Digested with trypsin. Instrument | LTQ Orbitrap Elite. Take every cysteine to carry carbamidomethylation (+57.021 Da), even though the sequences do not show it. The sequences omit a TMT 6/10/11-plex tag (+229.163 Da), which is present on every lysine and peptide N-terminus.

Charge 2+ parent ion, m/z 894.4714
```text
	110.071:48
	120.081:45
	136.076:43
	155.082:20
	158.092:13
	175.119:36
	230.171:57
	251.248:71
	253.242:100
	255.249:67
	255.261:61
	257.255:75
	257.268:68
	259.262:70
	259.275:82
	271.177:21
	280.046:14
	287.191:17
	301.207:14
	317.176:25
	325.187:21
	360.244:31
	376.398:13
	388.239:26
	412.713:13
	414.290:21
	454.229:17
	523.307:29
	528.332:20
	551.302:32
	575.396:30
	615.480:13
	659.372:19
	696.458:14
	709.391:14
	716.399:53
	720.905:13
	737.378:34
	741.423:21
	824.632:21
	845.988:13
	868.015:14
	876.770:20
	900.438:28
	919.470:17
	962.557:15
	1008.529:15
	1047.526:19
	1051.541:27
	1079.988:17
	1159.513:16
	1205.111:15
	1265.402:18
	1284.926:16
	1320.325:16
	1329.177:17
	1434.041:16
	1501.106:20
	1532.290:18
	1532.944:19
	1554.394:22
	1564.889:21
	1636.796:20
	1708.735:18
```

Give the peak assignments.
y1 175.119, y7 741.423, y9 1051.541, b1 287.191, b2 388.239, b3 551.302, b4 737.378, b5 900.438, b6 1047.526, y1-NH3 158.092, y2-NH3 271.177, a2 360.244, a3 523.307, PGVA internal 325.187, PGVAE internal 454.229, F immonium 120.081, Y immonium 136.076, whole tag 230.171

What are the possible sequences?
1. GTYWYFPGVAELR - 0.99

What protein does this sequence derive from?
Dyp-type peroxidase C-terminal domain-containing protein (MGAL_10B038734, A0A8B6GYJ9), residues 370 to 382.

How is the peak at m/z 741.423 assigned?
Peak m/z 741.423 -> y7: the last 7 residues (PGVAELR), charge 1+.

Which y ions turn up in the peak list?
y1, y7 and y9.